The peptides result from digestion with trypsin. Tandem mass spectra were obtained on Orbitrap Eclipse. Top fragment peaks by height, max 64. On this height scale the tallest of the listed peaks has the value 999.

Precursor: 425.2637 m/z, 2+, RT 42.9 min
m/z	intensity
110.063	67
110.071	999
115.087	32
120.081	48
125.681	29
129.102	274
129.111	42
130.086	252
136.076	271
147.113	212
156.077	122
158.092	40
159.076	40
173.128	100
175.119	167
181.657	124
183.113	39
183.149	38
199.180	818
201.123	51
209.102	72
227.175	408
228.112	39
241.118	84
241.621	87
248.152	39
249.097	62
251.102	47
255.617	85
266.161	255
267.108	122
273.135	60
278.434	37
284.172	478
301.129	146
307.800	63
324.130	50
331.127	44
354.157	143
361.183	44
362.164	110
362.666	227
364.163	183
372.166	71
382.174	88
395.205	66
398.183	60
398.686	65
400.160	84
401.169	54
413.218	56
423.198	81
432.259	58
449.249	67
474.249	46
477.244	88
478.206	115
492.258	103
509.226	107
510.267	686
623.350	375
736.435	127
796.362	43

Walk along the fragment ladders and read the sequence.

The precursor appears at m/z 425.2637 with charge 2+; its neutral mass is 848.513 Da.

Series: y; read from: C-terminus; start: water plus a proton (19.018):
y1 147.113: +128.095 = K
y2 284.172: +137.059 = H
y3 413.218: +129.046 = E
y4 510.267: +97.049 = P
y5 623.350: +113.083 = L/I
y6 736.435: +113.085 = L/I
From the last y ion to the whole peptide (MH+): 113.09 = L/I

This spectrum was matched to ILLPEHK, which has a computed mass of 848.512 Da. The steps do not tell L from I, so the letters chosen there are not shown by the ladders.

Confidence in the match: high
Fragment assignments: {"110.07": "imm H", "129.10": "y1-H2O+", "130.09": "y1-NH3+", "147.11": "y1+", "199.18": "a2+", "227.18": "b2+", "249.10": "int(EH-H2O)", "266.16": "y2-H2O+", "267.11": "int(EH)", "284.17": "y2+", "364.16": "int(PEH)", "395.21": "y3-H2O+", "413.22": "y3+", "477.24": "int(LPEH)", "492.26": "y4-H2O+", "510.27": "y4+", "623.35": "y5+", "736.44": "y6+"}